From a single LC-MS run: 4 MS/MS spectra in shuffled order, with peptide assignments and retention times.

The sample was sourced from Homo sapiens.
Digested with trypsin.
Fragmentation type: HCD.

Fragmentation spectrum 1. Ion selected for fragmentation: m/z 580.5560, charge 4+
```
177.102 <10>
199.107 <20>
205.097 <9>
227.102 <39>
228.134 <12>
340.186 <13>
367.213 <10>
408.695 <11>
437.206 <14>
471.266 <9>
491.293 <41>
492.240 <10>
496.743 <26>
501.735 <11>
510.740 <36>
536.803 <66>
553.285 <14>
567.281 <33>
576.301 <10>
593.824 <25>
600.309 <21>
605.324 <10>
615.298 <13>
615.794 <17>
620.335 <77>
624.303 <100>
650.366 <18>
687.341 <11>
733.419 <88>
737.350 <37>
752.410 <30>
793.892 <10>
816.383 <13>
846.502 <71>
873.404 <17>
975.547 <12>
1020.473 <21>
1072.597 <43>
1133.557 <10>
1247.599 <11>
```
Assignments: 491.29 = y4, 620.34 = y5, 733.42 = y6, 367.21 = y6^2, 846.50 = y7, 975.55 = y8, 1072.60 = y9, 536.80 = y9^2, 593.82 = y10^2, 650.37 = y11^2, 752.41 = y13^2, 471.27 = b4, 600.31 = b5, 687.34 = b6, 816.38 = b7, 408.70 = b7^2, 873.40 = b8, 437.21 = b8^2, 1020.47 = b9, 510.74 = b9^2, 1133.56 = b10, 567.28 = b10^2, 1247.60 = b11, 624.30 = b11^2, 737.35 = b13^2, 793.89 = b14^2, 501.74 = b9-18^2, 615.30 = b11-18^2, 615.79 = b11-17^2, 576.30 = precursor-17^4, 177.10 = int(GF-28), 199.11 = int(PE-28), 205.10 = int(GF), 227.10 = int(PE), 228.13 = int(LN), 340.19 = int(PEL)
Assignment: RKGEESEGFLNPELLETSRK - almost certain
tR = 27.2 min

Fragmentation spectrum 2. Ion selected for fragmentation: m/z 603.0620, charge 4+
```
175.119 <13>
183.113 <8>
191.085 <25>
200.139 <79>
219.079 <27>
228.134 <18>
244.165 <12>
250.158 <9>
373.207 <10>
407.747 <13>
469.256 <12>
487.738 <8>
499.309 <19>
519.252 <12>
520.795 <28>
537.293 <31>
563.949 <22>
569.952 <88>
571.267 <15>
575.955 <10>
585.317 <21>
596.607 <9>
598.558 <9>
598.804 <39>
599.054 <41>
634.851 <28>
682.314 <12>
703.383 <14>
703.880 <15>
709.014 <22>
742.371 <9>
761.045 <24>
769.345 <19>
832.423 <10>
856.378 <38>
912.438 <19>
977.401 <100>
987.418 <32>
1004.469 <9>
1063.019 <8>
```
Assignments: 175.12 = y1, 499.31 = y4, 250.16 = y4^2, 407.75 = y7^2, 520.80 = y9^2, 585.32 = y10^2, 634.85 = y11^2, 703.38 = y12^2, 469.26 = y12^3, 832.42 = y14^2, 912.44 = y15^2, 1063.02 = y18^2, 709.01 = y18^3, 761.05 = y20^3, 1004.47 = b9, 571.27 = b10^2, 228.13 = b5-18^2, 598.56 = precursor-18^4, 598.80 = precursor-17^4, 599.05 = precursor-17^4 13C, 703.88 = y12^2 13C
Assignment: KGVSTLC[Carbamidomethyl]EEHVEPETTLPARR - almost certain
Apparently also in the isolation window: SMMSSYSAADR/2 at m/z 603.25, with 219.08 = b2, 519.25 = y5, 682.31 = y6, 769.35 = y7, 856.38 = y8, 987.42 = y9
tR = 21.6 min

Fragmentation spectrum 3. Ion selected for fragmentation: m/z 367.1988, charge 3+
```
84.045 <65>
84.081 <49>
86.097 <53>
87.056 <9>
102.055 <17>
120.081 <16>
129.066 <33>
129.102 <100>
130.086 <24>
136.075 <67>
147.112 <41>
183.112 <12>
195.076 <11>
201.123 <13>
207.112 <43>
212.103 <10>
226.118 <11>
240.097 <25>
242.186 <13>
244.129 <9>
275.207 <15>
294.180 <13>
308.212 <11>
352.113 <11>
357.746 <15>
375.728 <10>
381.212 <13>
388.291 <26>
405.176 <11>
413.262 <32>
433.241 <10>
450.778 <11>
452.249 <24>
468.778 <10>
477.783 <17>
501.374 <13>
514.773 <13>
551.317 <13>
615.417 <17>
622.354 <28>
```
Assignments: 147.11 = y1, 294.18 = y2, 381.21 = y3, 452.25 = y4, 551.32 = y5, 622.35 = y6, 375.73 = y7^2, 433.24 = y8^2, 514.77 = y9^2, 129.10 = y1-18, 130.09 = y1-17, 207.11 = a2, 84.08 = Imm-K-17, 120.08 = Imm-F, 136.08 = Imm-Y
Assignment: AYDKAVASFK - almost certain
tR = 20.0 min

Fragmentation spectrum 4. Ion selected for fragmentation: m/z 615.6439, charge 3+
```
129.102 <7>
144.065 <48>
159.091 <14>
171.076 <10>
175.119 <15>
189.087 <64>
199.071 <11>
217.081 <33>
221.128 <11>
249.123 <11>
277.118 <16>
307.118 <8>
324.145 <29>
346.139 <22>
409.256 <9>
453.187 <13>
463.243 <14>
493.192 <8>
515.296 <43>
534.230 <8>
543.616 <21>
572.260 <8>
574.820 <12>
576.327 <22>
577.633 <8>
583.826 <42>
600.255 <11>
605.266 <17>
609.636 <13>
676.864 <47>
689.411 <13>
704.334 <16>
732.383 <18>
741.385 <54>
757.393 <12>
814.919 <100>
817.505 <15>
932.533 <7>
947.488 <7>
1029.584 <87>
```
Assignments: 175.12 = y1, 463.24 = y3, 576.33 = y4, 689.41 = y5, 817.51 = y6, 409.26 = y6^2, 932.53 = y7, 1029.58 = y8, 515.30 = y8^2, 583.83 = y9^2, 676.86 = y10^2, 741.39 = y11^2, 814.92 = y12^2, 543.62 = y12^3, 217.08 = b2, 493.19 = b4, 574.82 = y9-18^2, 732.38 = y11-18^2, 199.07 = b2-18, 346.14 = b3-18, 189.09 = a2, 609.64 = precursor-18^3, 221.13 = int(TF-28), 249.12 = int(TF), 277.12 = int(FE), 324.15 = int(WH), 453.19 = int(EWH), 600.26 = int(FEWH), 159.09 = Imm-W
Assignment: DTFEWHPDKLLC[Carbamidomethyl]KR - almost certain
tR = 28.1 min